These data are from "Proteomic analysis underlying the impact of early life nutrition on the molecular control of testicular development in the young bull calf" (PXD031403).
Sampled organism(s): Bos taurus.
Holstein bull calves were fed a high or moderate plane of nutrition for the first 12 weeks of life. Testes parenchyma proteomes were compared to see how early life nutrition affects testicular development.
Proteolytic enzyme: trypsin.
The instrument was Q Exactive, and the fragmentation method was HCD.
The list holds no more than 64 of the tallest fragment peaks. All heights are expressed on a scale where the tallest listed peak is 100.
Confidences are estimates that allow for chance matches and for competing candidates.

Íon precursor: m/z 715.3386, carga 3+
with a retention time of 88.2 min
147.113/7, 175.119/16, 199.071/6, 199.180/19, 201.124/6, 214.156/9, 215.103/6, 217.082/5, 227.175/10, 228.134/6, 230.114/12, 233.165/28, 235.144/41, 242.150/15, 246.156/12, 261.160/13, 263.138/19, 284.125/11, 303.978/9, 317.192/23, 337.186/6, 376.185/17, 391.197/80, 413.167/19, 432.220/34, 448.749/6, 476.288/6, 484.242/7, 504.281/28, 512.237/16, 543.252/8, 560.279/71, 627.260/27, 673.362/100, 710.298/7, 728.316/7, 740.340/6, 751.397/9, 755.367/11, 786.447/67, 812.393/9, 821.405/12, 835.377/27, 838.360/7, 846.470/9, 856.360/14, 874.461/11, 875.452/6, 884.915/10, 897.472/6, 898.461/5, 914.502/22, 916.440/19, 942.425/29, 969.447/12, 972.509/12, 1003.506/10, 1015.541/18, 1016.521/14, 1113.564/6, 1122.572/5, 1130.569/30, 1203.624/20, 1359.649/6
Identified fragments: y1 at 147.113, y7 at 846.470, y9 at 1122.572, y13++ at 755.367, y14++ at 835.377, y15++ at 884.915, y16++ at 942.425, b2 at 261.160, b3 at 376.185, a2 at 233.165
Match: LFDVC(cam)GSQDFESDLDRLK (90%)
PTMs: carbamidomethylation on C5; Formula: C92H142N24O33S; Theoretical neutral mass: 2142.9892 Da; Mass error: +2.2 ppm; Intensity explained: 14%; Bond coverage: 7 of 17; Order not shown by the fragments: L1-F2, G6-D9, F10-E11, S12-L17
Probable co-eluting peptide: LLSLELQEELSR (2+, m/z 715.40): y1 at 175.119, b2 at 227.175, y4 at 504.281, y7 at 874.461, y8 at 1003.506, y10 at 1203.624